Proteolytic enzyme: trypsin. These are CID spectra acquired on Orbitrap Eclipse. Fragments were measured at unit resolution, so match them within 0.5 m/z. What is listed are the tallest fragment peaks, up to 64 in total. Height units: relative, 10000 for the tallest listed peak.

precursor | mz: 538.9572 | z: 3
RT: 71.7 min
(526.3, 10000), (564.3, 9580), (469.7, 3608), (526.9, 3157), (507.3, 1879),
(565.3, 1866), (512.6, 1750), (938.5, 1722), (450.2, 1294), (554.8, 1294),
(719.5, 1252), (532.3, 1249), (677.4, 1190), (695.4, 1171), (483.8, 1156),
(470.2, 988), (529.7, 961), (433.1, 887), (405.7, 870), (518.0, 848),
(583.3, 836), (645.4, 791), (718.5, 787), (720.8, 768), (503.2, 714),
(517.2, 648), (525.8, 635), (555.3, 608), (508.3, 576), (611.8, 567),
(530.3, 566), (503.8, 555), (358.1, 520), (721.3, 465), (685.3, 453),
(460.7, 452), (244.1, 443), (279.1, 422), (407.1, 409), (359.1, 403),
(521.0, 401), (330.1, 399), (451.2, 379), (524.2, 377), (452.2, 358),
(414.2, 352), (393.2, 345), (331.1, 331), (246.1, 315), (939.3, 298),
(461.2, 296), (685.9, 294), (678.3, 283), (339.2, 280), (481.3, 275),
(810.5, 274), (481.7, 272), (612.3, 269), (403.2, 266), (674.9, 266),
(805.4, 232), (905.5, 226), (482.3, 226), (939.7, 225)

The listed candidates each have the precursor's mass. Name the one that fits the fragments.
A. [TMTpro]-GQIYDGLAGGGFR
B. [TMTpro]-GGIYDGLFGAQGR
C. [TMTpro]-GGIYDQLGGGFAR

The answer is C. Looking at matched b and y ions, we get 4 for A, 6 for B and 14 for C.

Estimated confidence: 99%
What each peak is:
246.1: y_2
339.2: y_7++
393.2: y_3
403.2: y_8++
405.7: b_5++
450.2: y_4
451.2: y_4 13C
469.7: b_6++
507.3: y_5
508.3: y_5 13C
526.3: b_7++
532.3: b_3
554.8: b_8++
564.3: y_6
565.3: y_6 13C
583.3: b_9++
677.4: y_7
678.3: y_7 13C
685.3: b_11++
695.4: b_4
805.4: y_8
810.5: b_5
938.5: b_6
939.3: b_6 13C